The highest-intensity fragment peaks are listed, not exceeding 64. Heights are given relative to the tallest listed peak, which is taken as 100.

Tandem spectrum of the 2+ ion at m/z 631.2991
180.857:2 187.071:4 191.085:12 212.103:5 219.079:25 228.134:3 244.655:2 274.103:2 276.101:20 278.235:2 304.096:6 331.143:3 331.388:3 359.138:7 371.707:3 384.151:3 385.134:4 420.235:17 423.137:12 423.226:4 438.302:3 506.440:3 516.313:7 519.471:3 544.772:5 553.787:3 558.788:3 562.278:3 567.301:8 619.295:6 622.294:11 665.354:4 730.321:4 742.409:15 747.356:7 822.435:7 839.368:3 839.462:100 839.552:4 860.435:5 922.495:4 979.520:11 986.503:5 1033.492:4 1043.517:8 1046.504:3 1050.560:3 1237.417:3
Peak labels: [(516.313, "y(4)"), (742.409, "y(6) +PE"), (371.707, "y(6)++"), (839.462, "y(7) +P"), (420.235, "y(7)++"), (986.503, "y(8) +M(ox)"), (1043.517, "y(9) +G"), (219.079, "b(2) +M(ox)A"), (276.101, "b(3) +G"), (423.137, "b(4) +M(ox)"), (822.435, "y(7)-NH3"), (922.495, "y(8)-CH4SO"), (979.520, "y(9)-CH4SO"), (1050.560, "y(10)-CH4SO"), (212.103, "b(3)-CH4SO"), (359.138, "b(4)-CH4SO"), (191.085, "a(2)"), (622.294, "prec-H2O++"), (423.226, "int PPEV"), (665.354, "int PPEVIE")]
Interpretation: M(ox)AGM(ox)PPEVIER, 0.99
PTMs: oxidation on M1 and oxidation on M4 | Elemental formula: C52H88N14O18S2 | Cleavages seen: 5 of 10 | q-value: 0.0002 | Source protein: DNA mismatch repair protein MutS (mutS, Q8KCC0) | Observed mass: 1260.584 Da | Order taken from the database: M1-A2, P6-E7, V8-R11

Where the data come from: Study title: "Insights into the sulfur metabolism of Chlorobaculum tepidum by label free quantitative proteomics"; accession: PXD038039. In terms of species, the sample is from Chlorobaculum tepidum TLS. The protein sample was treated with trypsin for digestion. Fragmentation used: HCD.